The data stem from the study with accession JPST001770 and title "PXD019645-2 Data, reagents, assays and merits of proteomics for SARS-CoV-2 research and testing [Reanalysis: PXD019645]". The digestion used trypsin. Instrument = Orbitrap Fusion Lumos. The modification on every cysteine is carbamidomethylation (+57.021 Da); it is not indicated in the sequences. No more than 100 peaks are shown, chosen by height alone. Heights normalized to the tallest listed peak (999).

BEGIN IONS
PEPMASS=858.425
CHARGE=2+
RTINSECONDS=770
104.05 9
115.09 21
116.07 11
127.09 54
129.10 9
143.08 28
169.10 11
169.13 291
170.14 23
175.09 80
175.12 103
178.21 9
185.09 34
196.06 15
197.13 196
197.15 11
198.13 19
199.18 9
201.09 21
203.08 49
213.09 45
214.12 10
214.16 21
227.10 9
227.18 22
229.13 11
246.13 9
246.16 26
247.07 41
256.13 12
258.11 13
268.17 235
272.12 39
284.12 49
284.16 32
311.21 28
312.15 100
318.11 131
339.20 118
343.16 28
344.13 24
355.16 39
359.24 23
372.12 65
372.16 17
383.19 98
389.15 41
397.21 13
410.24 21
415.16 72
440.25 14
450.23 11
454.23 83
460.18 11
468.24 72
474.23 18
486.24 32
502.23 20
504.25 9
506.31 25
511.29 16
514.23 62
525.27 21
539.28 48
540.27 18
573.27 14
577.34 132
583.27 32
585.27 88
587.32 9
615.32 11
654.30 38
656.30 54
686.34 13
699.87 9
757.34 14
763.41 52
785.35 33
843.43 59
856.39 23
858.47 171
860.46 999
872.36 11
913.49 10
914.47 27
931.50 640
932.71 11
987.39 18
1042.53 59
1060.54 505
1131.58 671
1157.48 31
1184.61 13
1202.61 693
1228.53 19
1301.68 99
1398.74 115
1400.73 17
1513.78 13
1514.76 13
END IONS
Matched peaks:
175.12 y1 +R
246.16 y2 +A
359.24 y3 +L
506.31 y4 +F
577.34 y5 +A
763.41 y7 +GE
860.46 y8 +P
931.50 y9 +A
1060.54 y10 +E
1131.58 y11 +A
1202.61 y12 +A
1301.68 y13 +V
1398.74 y14 +P
699.87 y14(2+)
1513.78 y15 +D
203.08 b2 +AM
318.11 b3 +D
415.16 b4 +P
514.23 b5 +V
585.27 b6 +A
656.30 b7 +A
785.35 b8 +E
856.39 b9 +A
229.13 y2-NH3
843.43 y8-NH3
913.49 y9-H2O
914.47 y9-NH3
1042.53 y10-H2O
1184.61 y12-H2O
175.09 a2
486.24 a5
115.09 internal AA-CO
143.08 internal AA
169.10 internal AP
169.13 internal PV-CO
185.09 internal DP-CO
197.13 internal PV
201.09 internal AE
213.09 internal DP
247.07 internal MD
258.11 internal GEA
268.17 internal PVA
272.12 internal AAE
284.12 internal PGE
312.15 internal DPV
339.20 internal PVAA
343.16 internal AAEA
344.13 internal MDP
355.16 internal EAPG
383.19 internal DPVA
468.24 internal PVAAE
502.23 internal PGEAF
539.28 internal PVAAEA
104.05 Imm-M
170.14 internal PV-CO M+1
198.13 internal PV M+1
Match: AMDPVAAEAPGEAFLAR (prob. 99%)
Modifications: none
Molecular formula: C75H118N20O24S
Calculated monoisotopic mass: 1714.8349 Da
Cleavages seen: 14 of 16
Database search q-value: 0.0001